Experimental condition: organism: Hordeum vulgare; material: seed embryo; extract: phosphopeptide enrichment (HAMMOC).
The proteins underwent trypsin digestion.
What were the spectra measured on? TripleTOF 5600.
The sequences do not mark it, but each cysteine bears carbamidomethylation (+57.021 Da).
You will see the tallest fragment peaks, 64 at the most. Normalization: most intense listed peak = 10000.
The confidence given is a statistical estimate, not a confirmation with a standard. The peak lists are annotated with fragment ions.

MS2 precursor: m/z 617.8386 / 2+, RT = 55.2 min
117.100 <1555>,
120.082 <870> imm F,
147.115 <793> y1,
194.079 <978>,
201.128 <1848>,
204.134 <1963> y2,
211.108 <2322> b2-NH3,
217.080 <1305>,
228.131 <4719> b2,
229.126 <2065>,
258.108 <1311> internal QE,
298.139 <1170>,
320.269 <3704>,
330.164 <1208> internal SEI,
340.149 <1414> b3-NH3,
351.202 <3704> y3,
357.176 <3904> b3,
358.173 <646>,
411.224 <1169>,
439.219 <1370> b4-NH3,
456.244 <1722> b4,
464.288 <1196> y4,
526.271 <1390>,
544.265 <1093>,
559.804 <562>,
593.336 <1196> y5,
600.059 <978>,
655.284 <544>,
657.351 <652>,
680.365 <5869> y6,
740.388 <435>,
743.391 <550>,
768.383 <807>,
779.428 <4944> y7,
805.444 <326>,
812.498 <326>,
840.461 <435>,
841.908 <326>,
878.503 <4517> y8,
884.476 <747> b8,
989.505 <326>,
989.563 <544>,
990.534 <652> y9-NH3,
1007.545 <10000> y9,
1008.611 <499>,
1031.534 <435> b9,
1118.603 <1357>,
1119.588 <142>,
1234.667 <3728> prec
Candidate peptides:
- VQEVVSEIFGK (near certain, 99%)
Modified residues: none; Monoisotopic mass: 1233.6605 Da; Matched intensity: 69%; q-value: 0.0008; Measured neutral mass: 1233.663 Da